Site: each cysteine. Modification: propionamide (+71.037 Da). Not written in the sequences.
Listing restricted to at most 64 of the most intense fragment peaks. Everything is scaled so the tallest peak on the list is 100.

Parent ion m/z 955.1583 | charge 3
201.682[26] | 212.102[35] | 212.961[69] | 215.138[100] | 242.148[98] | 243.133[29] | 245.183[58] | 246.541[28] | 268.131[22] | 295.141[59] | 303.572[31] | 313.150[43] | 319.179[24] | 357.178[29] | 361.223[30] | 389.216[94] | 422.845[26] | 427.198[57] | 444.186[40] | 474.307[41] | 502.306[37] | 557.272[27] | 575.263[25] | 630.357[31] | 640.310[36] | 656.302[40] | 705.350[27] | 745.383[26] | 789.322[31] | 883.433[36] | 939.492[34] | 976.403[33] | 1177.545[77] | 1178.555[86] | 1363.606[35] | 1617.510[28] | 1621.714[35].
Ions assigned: 245.183 (y2); 242.148 (b3); 389.216 (b4); 630.357 (b6); 745.383 (b7); 1177.545 (b11); 361.223 (a4); 295.141 (internal PNT-H2O); 313.150 (internal PNT); 1178.555 (b11 M+1)
Potential peptides: {"GLAFIQDPDGYWIEILNPNTM(+15.99)ITII": "90%"}
Mods: oxidation on M21
Calculated mass: 2862.4514 Da
Mass error: +0.6 ppm
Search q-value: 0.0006
Protein match: Lactoylglutathione lyase (GLO1, A4FUZ1)
Position in protein: 160-184
Species: Bos taurus
Stretches of unproven order: G1-A3, I5-Q6, P8-Y11, W12-T23

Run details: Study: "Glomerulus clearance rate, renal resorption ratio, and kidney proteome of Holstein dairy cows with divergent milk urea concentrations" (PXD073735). In terms of species, the sample is from Bos taurus. Recorded for this sample: strain: German Holstein; material: kidney cortex and medulla; medium: total mixed ration, 15% crude protein. Digestion of the proteins employed trypsin. Instrument: Q Exactive HF.